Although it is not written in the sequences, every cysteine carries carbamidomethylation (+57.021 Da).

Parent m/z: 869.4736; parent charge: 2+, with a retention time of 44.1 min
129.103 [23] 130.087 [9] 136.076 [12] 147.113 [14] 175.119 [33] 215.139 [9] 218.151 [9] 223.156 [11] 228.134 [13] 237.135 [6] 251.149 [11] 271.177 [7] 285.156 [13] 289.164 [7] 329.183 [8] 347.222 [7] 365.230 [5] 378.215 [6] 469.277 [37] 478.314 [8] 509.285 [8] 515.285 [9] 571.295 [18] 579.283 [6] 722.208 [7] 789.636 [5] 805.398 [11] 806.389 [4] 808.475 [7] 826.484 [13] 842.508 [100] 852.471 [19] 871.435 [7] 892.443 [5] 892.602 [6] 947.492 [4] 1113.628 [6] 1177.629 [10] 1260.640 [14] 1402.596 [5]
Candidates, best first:
1. KVHILQQDTLNTEAK [90%]
Modifications: none; Precursor mass error: -5.4 ppm; Backbone bonds with an ion: 4 of 14; Neutral mass: 1736.933 Da; Stretches of unproven order: K1-H3, L5-E13
Peak assignments: y1+ +K = 147.113, y2+ +A = 218.151, y11+ = 1260.640, b3+ +KVH = 365.230, b4+ +I = 478.314, y1-H2O+ = 129.103, y1-NH3+ = 130.087, y3-H2O+ = 329.183, b3-H2O+ = 347.222

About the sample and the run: The sample was sourced from Schistosoma mansoni. Experimental condition: material: male posterior third (back end); time: adult, 45 days after mouse infection; sex: male. The digest was prepared with trypsin.